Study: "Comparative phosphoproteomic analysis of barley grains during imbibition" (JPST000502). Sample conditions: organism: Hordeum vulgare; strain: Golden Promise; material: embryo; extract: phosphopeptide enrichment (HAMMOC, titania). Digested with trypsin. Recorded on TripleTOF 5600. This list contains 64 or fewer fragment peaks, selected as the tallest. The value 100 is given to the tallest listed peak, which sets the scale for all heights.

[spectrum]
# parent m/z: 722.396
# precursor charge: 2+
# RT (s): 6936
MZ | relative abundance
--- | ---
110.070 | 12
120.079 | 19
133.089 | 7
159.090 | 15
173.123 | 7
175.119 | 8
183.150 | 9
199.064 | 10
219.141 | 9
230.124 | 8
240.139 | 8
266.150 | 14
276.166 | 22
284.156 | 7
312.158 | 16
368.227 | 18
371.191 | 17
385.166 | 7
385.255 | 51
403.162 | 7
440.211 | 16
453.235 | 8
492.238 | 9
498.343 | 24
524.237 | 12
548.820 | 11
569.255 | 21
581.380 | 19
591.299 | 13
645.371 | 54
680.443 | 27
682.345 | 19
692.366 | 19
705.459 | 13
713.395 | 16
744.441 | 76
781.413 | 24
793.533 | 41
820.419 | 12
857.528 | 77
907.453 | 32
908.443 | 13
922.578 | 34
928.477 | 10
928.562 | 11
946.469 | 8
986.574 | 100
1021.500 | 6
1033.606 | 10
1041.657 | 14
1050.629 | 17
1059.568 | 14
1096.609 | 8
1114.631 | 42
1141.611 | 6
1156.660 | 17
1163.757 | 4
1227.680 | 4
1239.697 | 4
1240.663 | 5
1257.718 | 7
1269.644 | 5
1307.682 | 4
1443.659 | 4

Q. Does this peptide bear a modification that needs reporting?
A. Yes. To report: oxidation on M8.

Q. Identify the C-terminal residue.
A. Arginine (R)

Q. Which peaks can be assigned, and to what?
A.
- 175.119: y1 +R
- 385.255: y3 +PL
- 498.343: y4 +L
- 645.371: y5 +M(ox)
- 744.441: y6 +V
- 857.528: y7 +L
- 986.574: y8 +E
- 1114.631: y9 +Q
- 946.469: b8
- 368.227: y3-NH3
- 581.380: y5-CH4SO
- 680.443: y6-CH4SO
- 793.533: y7-CH4SO
- 922.578: y8-CH4SO
- 1050.629: y9-CH4SO
- 1096.609: y9-H2O
- 548.820: y9-H2O++
- 312.158: b3-H2O
- 440.211: b4-H2O
- 569.255: b5-H2O
- 682.345: b6-H2O
- 781.413: b7-H2O
- 713.395: p-H2O++
- 371.191: internal LQE

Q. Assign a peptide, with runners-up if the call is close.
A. ESLQELVM(ox)LPLR
P(correct): 99%

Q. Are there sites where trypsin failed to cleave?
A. No missed cleavages.

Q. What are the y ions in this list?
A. y1, y3, y4, y5, y6, y7, y8 and y9.

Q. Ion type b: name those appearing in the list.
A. b8.

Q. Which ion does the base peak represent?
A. The signal at m/z 986.574 is annotated y8: the last 8 residues (ELVMLPLR), charge 1+.